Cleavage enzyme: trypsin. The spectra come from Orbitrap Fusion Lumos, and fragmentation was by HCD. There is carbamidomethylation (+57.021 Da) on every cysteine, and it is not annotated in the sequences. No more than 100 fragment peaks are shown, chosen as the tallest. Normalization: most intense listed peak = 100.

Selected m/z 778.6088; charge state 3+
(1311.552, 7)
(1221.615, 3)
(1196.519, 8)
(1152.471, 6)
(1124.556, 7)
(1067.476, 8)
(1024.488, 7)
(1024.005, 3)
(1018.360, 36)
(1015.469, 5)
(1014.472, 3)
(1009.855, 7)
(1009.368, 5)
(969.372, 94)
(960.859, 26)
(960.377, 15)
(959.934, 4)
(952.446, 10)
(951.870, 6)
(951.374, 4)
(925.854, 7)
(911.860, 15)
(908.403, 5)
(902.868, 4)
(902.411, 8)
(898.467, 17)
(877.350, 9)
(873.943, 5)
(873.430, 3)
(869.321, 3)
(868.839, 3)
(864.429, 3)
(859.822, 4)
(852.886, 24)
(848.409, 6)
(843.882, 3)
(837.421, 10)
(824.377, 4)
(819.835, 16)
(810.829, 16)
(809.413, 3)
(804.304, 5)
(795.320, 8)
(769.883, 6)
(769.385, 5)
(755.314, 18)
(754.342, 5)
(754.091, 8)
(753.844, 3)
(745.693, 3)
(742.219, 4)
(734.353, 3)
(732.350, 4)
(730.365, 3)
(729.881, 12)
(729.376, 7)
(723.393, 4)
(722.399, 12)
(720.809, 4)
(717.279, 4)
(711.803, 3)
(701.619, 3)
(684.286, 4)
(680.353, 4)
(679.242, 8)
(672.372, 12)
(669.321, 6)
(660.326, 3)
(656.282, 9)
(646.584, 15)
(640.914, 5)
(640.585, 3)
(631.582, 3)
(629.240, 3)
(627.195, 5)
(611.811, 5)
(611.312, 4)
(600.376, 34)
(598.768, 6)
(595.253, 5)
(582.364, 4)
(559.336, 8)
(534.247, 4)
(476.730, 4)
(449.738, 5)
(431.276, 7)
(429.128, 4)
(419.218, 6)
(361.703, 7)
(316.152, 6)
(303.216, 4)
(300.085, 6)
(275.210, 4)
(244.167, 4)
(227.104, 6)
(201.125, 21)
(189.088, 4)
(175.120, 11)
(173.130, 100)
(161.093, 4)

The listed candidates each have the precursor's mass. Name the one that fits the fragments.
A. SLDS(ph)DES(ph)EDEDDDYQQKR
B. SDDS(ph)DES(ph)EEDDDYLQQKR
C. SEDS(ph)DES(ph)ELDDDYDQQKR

A, sequence SLDS(ph)DES(ph)EDEDDDYQQKR.

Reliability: 0.99
Ion assignments:
a(2) 173.130
y(1) 175.120
b(2) 201.125
y(2) 303.216
b(3) 316.152
y(5)(2+) 361.703
y(6)(2+) 419.218
y(3) 431.276
y(7)(2+) 476.730
y(8)(2+) 534.247
y(4) 559.336
y(9)(2+) 598.768
b(6)-98 629.240
y(10)(2+) 656.282
y(11)-18(2+) 711.803
y(11)(2+) 720.809
y(5) 722.399
y(12)-98(2+) 755.314
y(12)(2+) 804.304
y(13)-98(2+) 819.835
y(6) 837.421
y(13)-18(2+) 859.822
y(14)-98(2+) 877.350
y(7) 952.446
y(16)-98(2+) 1018.360
y(8) 1067.476
y(9) 1196.519
y(10) 1311.552